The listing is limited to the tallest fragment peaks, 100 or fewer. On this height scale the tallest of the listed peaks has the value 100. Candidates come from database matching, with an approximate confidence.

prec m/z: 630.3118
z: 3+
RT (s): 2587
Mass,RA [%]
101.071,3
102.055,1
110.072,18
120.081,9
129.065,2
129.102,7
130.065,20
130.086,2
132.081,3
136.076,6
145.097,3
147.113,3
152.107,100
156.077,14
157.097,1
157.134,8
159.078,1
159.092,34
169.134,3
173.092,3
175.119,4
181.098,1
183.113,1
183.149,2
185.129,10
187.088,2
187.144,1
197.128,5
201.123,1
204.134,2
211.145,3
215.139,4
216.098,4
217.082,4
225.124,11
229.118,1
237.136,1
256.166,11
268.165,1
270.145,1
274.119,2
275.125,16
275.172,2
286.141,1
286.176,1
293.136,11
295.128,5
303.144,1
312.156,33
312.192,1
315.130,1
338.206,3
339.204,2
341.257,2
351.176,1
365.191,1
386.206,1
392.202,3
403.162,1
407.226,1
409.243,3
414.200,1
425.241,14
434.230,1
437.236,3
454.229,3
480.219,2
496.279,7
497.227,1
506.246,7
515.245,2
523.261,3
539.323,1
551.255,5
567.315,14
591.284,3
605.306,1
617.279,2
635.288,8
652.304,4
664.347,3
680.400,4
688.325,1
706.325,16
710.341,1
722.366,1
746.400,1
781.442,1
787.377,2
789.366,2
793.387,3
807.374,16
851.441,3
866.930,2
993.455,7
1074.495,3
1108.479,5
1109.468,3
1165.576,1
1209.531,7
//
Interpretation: DK[+68.0262]LAAITDWTAENVHH (probable)
Mods: crotonylation on K2
Elemental formula: C84H125N23O27
Mass error: +1.1 ppm
Explained intensity: 54%
Backbone bonds with an ion: 14 of 15
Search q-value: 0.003
Source protein: Glutamate--tRNA ligase (gltX, Q8XBN2)
Organism: Escherichia coli
Cleavage: one end was not made by the enzyme
Labelled peaks:
  102.055 immonium E
  110.072 immonium H
  145.097 int TA-CO
  156.077 y1
  157.134 int LA-CO
  159.092 immonium W
  173.092 int TA
  185.129 int LA
  187.144 int IT-CO
  197.128 int IT-H2O
  215.139 int IT
  217.082 int TD
  237.136 int VH
  256.166 int LAA
  268.165 int AIT-H2O
  275.125 y2-H2O
  286.176 int AIT
  293.136 y2
  295.128 b2-NH3
  312.156 b2
  315.130 int AEN
  351.176 int NVH
  392.202 y3
  403.162 int TDW
  407.226 b3-H2O
  414.200 int AENV
  425.241 b3
  480.219 int ENVH
  496.279 b4
  497.227 y8 2+
  506.246 y4
  539.323 a5
  567.315 b5
  617.279 y5-H2O
  635.288 y5
  680.400 b6
  688.325 y6-H2O
  706.325 y6
  781.442 b7
  789.366 y7-H2O
  807.374 y7
  993.455 y8
  1108.479 y9
  1165.576 b10-H2O
  1209.531 y10

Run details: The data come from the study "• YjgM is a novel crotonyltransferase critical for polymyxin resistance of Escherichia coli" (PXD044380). The sample originates from Escherichia coli. Recorded for this sample: material: whole-cell protein; genotype: wild type; extract: crotonyl-lysine peptide enrichment. Digestion of the proteins employed trypsin. Instrument: Q Exactive (fragmentation by HCD).